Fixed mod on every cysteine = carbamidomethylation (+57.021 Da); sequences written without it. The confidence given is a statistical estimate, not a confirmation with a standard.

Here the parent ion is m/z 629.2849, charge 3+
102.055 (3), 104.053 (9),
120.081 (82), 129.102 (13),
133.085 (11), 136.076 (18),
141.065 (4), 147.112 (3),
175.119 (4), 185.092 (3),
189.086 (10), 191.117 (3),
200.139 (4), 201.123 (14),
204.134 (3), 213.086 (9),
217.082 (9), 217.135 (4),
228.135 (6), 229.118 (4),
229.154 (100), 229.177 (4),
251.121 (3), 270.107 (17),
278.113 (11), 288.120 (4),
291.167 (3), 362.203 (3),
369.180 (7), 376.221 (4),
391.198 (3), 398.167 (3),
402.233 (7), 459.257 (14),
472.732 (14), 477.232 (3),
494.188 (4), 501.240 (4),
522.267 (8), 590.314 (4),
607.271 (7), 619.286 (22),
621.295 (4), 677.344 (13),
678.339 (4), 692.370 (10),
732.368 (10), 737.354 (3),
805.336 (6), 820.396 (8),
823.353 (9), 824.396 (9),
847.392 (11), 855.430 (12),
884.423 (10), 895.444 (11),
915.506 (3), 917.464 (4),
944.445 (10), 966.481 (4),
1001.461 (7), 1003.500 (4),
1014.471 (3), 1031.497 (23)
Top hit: SEYNIMFGPDICGPGTK
Assignment confidence: 0.99
Formula: C82H124N20O27S2
Calculated mass: 1884.8386 Da
Error: -3.0 ppm
Share of listed intensity explained: 43%
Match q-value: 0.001
Taxon: Homo sapiens
Cleavage: one end was not made by the enzyme
Assignments: {"imm. F": 120.081, "y6": 619.286, "imm. Y": 136.076, "int. GPD": 270.107, "y5": 459.257, "y9++": 472.732, "y1-H2O": 129.102, "y8": 847.392, "y7": 732.368, "a2": 189.086, "y9": 944.445, "b2": 217.082, "imm. M": 104.053, "b5": 607.271, "y10": 1001.461, "y4": 402.233, "y10++": 501.240, "b4": 494.188, "y1": 147.112, "int. YNI": 391.198, "imm. E": 102.055}

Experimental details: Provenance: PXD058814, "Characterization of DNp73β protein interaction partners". Organism(s): Homo sapiens. Co-IP eluted from Sepharose beads in SDS/DTT; reduction, alkylation, SP3 bead clean-up and overnight trypsin digestion; peptides separated on Ultimate 3000 nanoLC and analysed by data-dependent acquisition on Q Exactive instruments. Recorded for this sample: strain: Saos-2; material: cells; genotype: adenoviral overexpression of DNp73beta; extract: co-immunoprecipitate. enzyme=trypsin. Spectra were recorded on Q Exactive HF using HCD fragmentation.